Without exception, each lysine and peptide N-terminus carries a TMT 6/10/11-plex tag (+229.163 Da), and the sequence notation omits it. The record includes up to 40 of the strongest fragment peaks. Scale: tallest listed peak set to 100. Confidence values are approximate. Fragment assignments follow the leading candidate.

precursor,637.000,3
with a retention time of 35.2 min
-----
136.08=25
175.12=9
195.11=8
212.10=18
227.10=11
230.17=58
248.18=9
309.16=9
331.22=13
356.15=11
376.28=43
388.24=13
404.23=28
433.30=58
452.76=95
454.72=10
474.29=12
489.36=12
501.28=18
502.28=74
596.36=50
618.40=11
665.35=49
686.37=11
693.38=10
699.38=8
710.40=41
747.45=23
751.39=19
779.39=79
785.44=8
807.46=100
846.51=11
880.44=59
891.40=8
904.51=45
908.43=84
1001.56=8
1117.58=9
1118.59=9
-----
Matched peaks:
y1 +K	376.28
y2 +G	433.30
y3 +Y	596.36
y4 +N	710.40
y5 +P	807.46
y5²⁺	404.23
y6 +P	904.51
y6²⁺	452.76
y7 +P	1001.56
y7²⁺	501.28
b1 +T	331.22
b2 +G	388.24
b3 +N	502.28
b4 +Y	665.35
b5 +N	779.39
b6 +E	908.43
y4-NH3	693.38
b6-NH3	891.40
a3	474.29
a5	751.39
a6	880.44
internal-PP	195.11
internal-PN	212.10
internal-EP	227.10
internal-PPN	309.16
Y immonium	136.08
intact tag	230.17
Suggested sequence: TGNYNEPPPNYGK
Assignment confidence: 99%
Not ruled out: n/a
PTMs: only the fixed ones
Calculated monoisotopic mass: 1907.9783 Da
Source protein: RNA-binding protein cabeza (caz, Q27294)
Organism: Drosophila melanogaster
Order taken from the database: none

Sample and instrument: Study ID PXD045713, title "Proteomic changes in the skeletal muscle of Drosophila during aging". Sample source (organism): Drosophila melanogaster. Recorded for this sample: run type: fraction series; strain: w1118; material: thorax (skeletal muscle), male; mixed conditions: age 1 week and 8 weeks; fraction: 13. The peptides come from proteins digested with trypsin. MS instrument: Orbitrap Fusion | fragmentation: HCD.